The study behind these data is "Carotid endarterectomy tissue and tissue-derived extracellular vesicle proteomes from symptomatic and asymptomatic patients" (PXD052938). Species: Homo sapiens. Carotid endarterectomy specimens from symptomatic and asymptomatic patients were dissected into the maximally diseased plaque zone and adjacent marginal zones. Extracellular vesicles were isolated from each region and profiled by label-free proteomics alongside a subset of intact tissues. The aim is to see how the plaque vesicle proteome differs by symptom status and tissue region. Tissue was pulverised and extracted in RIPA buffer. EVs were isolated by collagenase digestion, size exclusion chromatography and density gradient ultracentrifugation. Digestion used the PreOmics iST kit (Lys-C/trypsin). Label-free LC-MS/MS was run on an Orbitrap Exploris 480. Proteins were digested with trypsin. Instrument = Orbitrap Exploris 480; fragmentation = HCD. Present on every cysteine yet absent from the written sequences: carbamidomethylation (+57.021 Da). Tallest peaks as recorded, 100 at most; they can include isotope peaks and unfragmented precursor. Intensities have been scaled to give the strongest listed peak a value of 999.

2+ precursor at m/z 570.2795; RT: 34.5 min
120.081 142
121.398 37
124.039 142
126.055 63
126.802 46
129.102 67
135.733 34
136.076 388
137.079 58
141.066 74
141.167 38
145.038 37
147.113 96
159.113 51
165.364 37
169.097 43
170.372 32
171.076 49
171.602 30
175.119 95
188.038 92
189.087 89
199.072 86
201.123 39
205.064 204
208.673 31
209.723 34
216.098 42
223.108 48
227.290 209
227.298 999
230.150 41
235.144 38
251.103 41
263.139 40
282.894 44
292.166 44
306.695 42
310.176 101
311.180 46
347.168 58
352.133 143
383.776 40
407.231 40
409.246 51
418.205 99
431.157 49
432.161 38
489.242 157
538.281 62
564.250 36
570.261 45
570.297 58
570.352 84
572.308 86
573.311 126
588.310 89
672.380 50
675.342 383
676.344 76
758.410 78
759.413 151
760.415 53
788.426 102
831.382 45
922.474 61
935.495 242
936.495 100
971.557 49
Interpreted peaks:
175.119  y1 +R
347.168  y3 +GD
418.205  y4 +A
489.242  y5 +A
588.310  y6 +V
675.342  y7 +S
788.426  y8 +L
935.495  y9 +F
205.064  b2 +GM(ox)
352.133  b3 +F
141.066  b2-CH4SO
538.281  prec-CH4SO^2
120.081  imm(F)
676.344  y7 isotope
936.495  y9 isotope
Best hit: GM(ox)FLSVAAGDR
Reliability: 99%
Alternatives: none in contention
Mods: oxidation on M2
Precursor mass error: +0.3 ppm
Explained intensity: 31%
Backbone bonds with an ion: 8 of 10
Protein: Sushi domain-containing protein 2 (SUSD2, Q9UGT4)
Organism: Homo sapiens
Precursor neutral mass: 1138.544 Da
Stretches of unproven order: G1-M2, G9-D10